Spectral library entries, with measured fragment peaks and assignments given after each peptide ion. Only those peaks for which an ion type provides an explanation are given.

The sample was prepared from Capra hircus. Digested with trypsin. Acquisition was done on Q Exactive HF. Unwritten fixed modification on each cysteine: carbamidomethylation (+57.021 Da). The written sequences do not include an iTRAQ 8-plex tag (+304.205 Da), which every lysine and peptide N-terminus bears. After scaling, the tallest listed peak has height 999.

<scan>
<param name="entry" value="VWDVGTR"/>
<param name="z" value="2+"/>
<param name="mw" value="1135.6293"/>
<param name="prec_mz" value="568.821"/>
<mass>112.0868 157.0953 158.0922 159.0762 159.0914 175.1190 259.1399 302.1137 316.1617 333.1885 376.2826 401.1805 404.2772 414.2470 415.2310 432.2565 530.2573 547.2836 590.3553 705.3844 716.3365 733.3633</mass>
<abundance>67 39 149 37 87 357 79 99 147 109 71 119 324 32 107 999 49 159 38 279 79 260</abundance>
<ann>"Imm-R-NH3" "int VG" "y1-NH3" "int GT" "Imm-W" "y1" "y2-NH3" "int WD" "y3-NH3" "y3" "a1" "int WDV" "b1" "y4-H2O" "y4-NH3" "y4" "y5-NH3" "y5" "b2" "b3" "y6-NH3" "y6"</ann>
</scan>
Probability: 0.99

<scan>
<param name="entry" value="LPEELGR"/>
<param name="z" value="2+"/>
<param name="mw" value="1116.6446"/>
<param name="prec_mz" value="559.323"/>
<mass>102.0547 112.0869 158.0924 175.1189 199.1079 215.1141 227.1026 232.1407 259.0926 328.1975 345.2245 356.1451 418.2926 456.2547 469.2281 474.2667 585.3004 603.3104 644.3872 682.3505 683.3355 700.3621 773.4309</mass>
<abundance>54 86 142 287 79 89 169 63 30 53 230 284 430 36 130 183 61 147 44 33 99 999 44</abundance>
<ann>"Imm-E" "Imm-R-NH3" "y1-NH3" "y1" "int PE-CO" "y2-NH3" "int PE" "y2" "int EE" "y3-NH3" "y3" "int PEE" "b1" "y4-H2O" "int PEEL" "y4" "y5-H2O" "y5" "b3" "y6-H2O" "y6-NH3" "y6" "b4"</ann>
</scan>
Probability: 0.85

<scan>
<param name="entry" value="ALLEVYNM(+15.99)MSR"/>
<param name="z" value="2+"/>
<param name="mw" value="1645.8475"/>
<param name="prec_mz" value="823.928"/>
<mass>102.0556 112.0871 136.0757 158.0931 175.1191 262.1506 305.2095 348.2523 376.2453 393.1923 461.3336 489.3310 602.4147 731.4559 791.9297 830.5280 852.4073 981.4448 993.5916 1094.5330 1207.6183</mass>
<abundance>94 105 174 78 346 94 151 92 999 87 169 723 152 367 191 196 280 323 92 411 518</abundance>
<ann>"Imm-E" "Imm-R-NH3" "Imm-Y" "y1-NH3" "y1" "y2" "whole tag" "a1" "b1" "y3" "a2" "b2" "b3" "b4" "parent-CH4SO(2+)" "b5" "y7-CH4SO" "y8-CH4SO" "b6" "y9-CH4SO" "y10-CH4SO"</ann>
</scan>
Probability: 0.90
Not ruled out: ALLEVYNMM(+15.99)SR [0.05]

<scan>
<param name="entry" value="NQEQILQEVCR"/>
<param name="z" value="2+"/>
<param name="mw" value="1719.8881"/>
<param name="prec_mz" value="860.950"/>
<mass>101.0708 112.0867 133.0434 158.0926 175.1191 242.1506 258.1100 318.1224 335.1496 371.1923 391.2554 419.2494 434.2191 519.3146 547.3112 563.2599 674.2927 676.3519 691.3191 776.4173 787.3788 804.4070 852.4350 900.4666 917.4921 1028.5297 1030.5896 1045.5474 1158.6277 1174.5841 1285.6187 1302.6459</mass>
<abundance>140 121 111 120 494 95 154 317 171 139 103 570 312 91 239 156 74 260 248 102 105 999 215 87 567 119 141 348 78 302 136 306</abundance>
<ann>"Imm-Q" "Imm-R-NH3" "Imm-C(cam)" "y1-NH3" "y1" "int QI" "int QE" "y2-NH3" "y2" "int EQI" "a1" "b1" "y3" "a2" "b2" "y4" "y5-NH3" "b3" "y5" "a4" "b4-NH3" "b4" "parent-NH3(2+)" "b5-NH3" "b5" "y8-NH3" "b6" "y8" "b7" "y9" "y10-NH3" "y10"</ann>
</scan>
Probability: 0.99